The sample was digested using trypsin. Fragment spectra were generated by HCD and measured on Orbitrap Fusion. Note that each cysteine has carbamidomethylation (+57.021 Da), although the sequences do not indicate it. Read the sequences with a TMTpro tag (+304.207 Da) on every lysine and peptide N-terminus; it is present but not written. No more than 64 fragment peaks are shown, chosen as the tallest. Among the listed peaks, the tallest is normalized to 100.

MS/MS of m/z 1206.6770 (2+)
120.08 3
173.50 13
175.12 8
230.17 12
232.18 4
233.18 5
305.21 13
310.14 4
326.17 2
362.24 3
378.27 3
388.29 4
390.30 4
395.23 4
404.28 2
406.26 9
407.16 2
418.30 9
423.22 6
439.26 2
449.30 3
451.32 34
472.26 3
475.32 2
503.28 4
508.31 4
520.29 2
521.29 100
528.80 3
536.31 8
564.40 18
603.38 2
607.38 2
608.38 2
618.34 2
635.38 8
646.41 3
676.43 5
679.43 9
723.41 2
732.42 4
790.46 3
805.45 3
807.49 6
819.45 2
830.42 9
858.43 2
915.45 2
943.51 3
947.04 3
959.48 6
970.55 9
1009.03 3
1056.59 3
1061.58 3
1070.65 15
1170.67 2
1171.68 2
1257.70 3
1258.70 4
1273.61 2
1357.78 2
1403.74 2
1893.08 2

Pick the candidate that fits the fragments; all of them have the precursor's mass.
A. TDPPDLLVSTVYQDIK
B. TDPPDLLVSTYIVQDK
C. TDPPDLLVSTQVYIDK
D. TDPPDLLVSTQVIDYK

(A)
b and y ions that find a matching peak: 13 for A, 9 for B, 10 for C and 9 for D.

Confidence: 0.99
Peak identities: b2 at 521.29 | y1 at 451.32 | y2 at 564.40 | tag ion at 305.21 | y3 at 679.43 | b5 at 830.42 | b1 at 406.26 | y5 at 970.55 | int. PPDLL at 536.31 | int. PPDLLV at 635.38 | int. PPDL at 423.22 | y4 at 807.49 | b2-H2O at 503.28 | y8 iso1 at 1258.70 | int. DPP at 310.14 | b7 at 1056.59 | y8 at 1257.70 | b6 at 943.51 | a1 at 378.27 | y4-NH3 at 790.46 | int. PDL at 326.17 | y7 iso1 at 1171.68 | y7 at 1170.67 | int. YQD at 407.16 | int. PDLL at 439.26 | b3 at 618.34